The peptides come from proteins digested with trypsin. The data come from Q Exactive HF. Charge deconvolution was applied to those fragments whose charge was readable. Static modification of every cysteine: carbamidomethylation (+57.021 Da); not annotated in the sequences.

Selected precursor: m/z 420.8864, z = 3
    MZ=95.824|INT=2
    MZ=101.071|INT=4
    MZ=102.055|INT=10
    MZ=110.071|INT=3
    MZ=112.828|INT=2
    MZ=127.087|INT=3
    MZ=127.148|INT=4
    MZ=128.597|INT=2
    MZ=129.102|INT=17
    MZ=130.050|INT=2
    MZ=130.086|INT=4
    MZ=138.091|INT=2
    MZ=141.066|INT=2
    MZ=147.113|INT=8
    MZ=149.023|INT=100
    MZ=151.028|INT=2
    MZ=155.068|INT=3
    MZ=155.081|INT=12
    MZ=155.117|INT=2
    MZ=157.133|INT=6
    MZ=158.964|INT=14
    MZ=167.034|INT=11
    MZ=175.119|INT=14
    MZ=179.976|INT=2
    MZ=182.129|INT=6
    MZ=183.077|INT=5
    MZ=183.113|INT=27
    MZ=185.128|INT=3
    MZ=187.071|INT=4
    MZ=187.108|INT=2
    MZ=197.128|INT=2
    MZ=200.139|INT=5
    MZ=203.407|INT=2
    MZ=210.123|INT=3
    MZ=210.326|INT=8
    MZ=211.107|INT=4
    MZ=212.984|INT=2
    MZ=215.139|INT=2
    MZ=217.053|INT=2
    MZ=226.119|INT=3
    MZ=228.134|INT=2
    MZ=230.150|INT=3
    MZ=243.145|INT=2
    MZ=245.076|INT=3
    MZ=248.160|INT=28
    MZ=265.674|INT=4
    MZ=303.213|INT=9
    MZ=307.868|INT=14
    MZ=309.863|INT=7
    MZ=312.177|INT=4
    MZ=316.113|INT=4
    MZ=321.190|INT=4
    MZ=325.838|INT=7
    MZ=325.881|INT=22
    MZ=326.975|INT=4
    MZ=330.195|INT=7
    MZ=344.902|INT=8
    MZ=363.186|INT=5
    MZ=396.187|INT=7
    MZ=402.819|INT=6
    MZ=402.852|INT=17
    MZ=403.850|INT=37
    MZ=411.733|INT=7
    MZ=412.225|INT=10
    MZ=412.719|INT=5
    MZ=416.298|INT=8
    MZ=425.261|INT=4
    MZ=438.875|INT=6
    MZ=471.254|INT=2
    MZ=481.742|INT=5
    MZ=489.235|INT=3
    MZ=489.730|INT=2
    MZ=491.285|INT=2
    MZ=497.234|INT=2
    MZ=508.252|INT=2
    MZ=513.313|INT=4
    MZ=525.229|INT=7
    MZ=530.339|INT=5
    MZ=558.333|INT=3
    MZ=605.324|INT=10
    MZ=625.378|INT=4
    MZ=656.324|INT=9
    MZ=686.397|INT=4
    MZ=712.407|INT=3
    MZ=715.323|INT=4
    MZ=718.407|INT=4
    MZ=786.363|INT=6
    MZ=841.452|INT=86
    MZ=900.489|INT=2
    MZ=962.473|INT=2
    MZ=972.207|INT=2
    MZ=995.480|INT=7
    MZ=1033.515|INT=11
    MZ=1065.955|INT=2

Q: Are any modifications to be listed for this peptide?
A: No modification to report.

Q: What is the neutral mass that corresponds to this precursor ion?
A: Computed: 1259.637 Da. Method: (m/z − 1.00728) × 3.

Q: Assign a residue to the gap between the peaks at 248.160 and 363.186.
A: Gap 115.026: aspartate (D), residue mass 115.027.

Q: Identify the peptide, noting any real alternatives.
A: QVADEINKDTK (99%)

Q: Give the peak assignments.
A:
y1	147.113
y2	248.160
y3	363.186
y4	491.285
y5	605.324
y6	718.407
y8	962.473
y8^2	481.742
y9	1033.515
b2	228.134
b6	656.324
y1-H2O	129.102
y1-NH3	130.086
y2-H2O	230.150
y9-H2O^2	508.252
b2-H2O	210.123
b2-NH3	211.107
b4-H2O	396.187
b5-H2O	525.229
b9-H2O	995.480
a1	101.071
a2	200.139
imm E	102.055

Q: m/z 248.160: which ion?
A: m/z 248.160 represents y2, namely the last 2 residues (TK), charge 1+.

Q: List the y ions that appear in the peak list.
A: y1, y2, y3, y4, y5, y6, y8 and y9.

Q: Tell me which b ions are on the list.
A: b2 and b6.